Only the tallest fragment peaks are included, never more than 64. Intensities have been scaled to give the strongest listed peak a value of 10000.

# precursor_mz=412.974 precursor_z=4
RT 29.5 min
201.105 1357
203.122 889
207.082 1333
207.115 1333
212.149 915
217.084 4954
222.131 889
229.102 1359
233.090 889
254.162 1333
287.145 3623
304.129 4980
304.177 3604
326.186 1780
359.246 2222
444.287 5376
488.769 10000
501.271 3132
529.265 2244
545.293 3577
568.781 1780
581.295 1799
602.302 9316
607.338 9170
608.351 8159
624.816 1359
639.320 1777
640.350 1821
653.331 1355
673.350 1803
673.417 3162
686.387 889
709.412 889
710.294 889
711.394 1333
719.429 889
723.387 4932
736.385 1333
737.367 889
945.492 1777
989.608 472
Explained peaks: 207.082 (y2) | 304.129 (y3) | 723.387 (y7) | 488.769 (y9(2+)) | 326.186 (y9(3+)) | 501.271 (y15(3+)) | 304.177 (b2) | 545.293 (b5) | 602.302 (b6) | 673.350 (b7) | 287.145 (b2-NH3) | 201.105 (int PM-CO) | 229.102 (int PM) | 254.162 (int RP) | 673.417 (int PRPPPK)
Peptide call: FRPSGGAPRPPPKPMG
Est. probability: 0.99
Competing matches: nothing close
Bond coverage: 8 of 15
Measured neutral mass: 1647.867 Da

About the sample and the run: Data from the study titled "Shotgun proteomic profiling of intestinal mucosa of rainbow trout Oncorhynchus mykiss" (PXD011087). The specimen is from Oncorhynchus mykiss. The sample: material: posterior intestinal mucosa; treatment: Yersinia ruckeri biotype 1 (CSF007-82) bath exposure; time: 3 days post exposure; extract: FASP tryptic digest. For digestion, trypsin was used. Instrument of acquisition: TripleTOF 5600.